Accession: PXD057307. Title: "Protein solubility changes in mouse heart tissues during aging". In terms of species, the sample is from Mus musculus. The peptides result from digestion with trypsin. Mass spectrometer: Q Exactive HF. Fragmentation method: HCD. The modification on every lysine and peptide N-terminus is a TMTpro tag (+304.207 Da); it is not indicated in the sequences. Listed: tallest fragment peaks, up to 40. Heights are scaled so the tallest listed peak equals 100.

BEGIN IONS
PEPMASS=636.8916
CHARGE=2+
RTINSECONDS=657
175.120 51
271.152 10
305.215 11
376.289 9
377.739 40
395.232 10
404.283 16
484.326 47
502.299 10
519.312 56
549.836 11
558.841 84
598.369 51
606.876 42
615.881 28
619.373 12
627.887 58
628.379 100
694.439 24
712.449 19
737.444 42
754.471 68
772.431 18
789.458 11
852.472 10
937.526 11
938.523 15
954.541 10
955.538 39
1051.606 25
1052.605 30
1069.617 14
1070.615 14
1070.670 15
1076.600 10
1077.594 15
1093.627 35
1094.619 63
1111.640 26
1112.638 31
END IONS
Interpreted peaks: y1 = 175.120; GGR internal = 271.152; whole tag = 305.215; a1 = 376.289; y7²⁺ = 377.739; b5²⁺ = 395.232; b1 = 404.283; y4 = 484.326; b2 = 519.312; b8²⁺ = 549.836; precursor-H2O²⁺ = 627.887; precursor-NH3²⁺ = 628.379; y7-NH3 = 737.444; y7 = 754.471; b5-NH3 = 772.431; b5 = 789.458; y8-NH3 = 852.472
Best hit: VDGGRPVLR
Confidence: very high
Modifications: only the fixed ones; Elemental formula: C49[13C]7H98N16[15N]2O15; Backbone bonds with an ion: 4 of 8; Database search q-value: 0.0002; Organism: Mus musculus